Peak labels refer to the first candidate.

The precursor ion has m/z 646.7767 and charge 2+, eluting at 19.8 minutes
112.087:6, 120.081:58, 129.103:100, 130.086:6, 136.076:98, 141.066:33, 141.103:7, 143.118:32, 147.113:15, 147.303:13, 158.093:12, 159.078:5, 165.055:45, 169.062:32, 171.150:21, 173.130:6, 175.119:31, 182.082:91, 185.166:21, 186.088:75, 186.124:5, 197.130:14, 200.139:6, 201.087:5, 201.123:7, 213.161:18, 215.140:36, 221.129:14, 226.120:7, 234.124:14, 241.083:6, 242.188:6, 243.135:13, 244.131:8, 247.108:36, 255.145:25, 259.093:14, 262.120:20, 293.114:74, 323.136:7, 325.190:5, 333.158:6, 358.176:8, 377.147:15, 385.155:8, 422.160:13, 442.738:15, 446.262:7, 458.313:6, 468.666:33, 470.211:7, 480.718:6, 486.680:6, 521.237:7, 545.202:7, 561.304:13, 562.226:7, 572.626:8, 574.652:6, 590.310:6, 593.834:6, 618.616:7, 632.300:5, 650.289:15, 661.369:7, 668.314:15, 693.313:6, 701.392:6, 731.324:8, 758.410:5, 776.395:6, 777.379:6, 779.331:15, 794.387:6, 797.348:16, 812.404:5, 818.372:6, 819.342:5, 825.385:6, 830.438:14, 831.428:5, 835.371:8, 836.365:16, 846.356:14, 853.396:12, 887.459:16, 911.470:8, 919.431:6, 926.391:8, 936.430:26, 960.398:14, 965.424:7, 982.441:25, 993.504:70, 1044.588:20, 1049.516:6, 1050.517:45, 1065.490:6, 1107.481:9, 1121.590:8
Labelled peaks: {"y1": 182.082, "y5": 731.324, "y6": 846.356, "y7": 960.398, "y8": 1107.481, "b2": 186.088, "b3": 333.158, "b5": 562.226, "b7": 853.396, "b8": 982.441, "y2-H2O": 293.114, "y3-H2O": 422.160, "b2-NH3": 169.062, "b5-NH3": 545.202, "b7-H2O": 835.371, "b7-NH3": 836.365, "a2": 158.093, "int NDK": 358.176, "int FND": 377.147, "int NDKY": 521.237, "Imm-F": 120.081, "Imm-Y": 136.076}
Candidate: ANFNDKYEEY
Certainty: 99%
Chemical formula: C58H77N13O21 | Theoretical neutral mass: 1291.5357 Da | Cleavages seen: 7 of 9 | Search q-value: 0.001 | Neutral mass: 1291.539 Da | Specificity: one end was not made by the enzyme | Residues the ladder does not order: A1-N2, K6-Y7

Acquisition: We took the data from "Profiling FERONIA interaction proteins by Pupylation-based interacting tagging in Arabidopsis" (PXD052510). Sample source (organism): Arabidopsis thaliana. Recorded for this sample: strain: Col-0; extract: anti-FLAG immunoprecipitation of pupylated proteins. Proteins were cut into peptides with trypsin. The instrument was Orbitrap Fusion Lumos, and the fragmentation method was HCD.